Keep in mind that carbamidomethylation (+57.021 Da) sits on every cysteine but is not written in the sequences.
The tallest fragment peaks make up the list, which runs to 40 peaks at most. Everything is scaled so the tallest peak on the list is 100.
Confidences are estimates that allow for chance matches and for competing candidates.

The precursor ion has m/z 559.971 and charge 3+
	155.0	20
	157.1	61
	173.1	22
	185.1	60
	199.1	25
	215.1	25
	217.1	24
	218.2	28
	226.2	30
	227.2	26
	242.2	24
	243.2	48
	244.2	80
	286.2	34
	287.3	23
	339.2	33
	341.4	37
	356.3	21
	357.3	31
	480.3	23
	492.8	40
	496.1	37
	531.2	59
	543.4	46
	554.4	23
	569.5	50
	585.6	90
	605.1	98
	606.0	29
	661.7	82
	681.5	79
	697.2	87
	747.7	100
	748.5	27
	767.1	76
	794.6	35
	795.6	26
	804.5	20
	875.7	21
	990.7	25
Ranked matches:
1. SPTALAFGDHPIVQPK: 99%
Monoisotopic mass: 1676.8886 Da | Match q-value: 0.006 | Source protein: Serine/threonine-protein kinase tousled-like 1 (TLK1, Q9UKI8) | Residues: 190-205 | Species: Homo sapiens | Neutral mass: 1676.891 Da | Order not shown by the fragments: G8-H10, P11-Q14, P15-K16
Fragment ions:
157.1,a2
185.1,b2
226.2,y2-H2O
244.2,y2
286.2,b3
339.2,b4-H2O
341.4,y6²⁺
357.3,b4
496.1,y9²⁺
531.2,y15³⁺
554.4,prec-H2O³⁺
569.5,y10²⁺
605.1,y11²⁺
661.7,y12²⁺
681.5,y6
697.2,y13²⁺
747.7,y14²⁺
990.7,y9

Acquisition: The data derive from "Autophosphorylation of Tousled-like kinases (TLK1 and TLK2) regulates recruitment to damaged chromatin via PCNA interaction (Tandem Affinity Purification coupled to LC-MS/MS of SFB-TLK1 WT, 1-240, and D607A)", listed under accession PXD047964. Sample origin: Homo sapiens. The sample: strain: HEK293T; material: cells; treatment: tandem affinity purification with SFB-TLK1 bait; extract: streptavidin and S-protein affinity purified complexes. The proteins were cleaved with trypsin. Data were collected on Orbitrap Fusion Lumos. Fragments were measured at unit resolution, so match them within 0.5 m/z.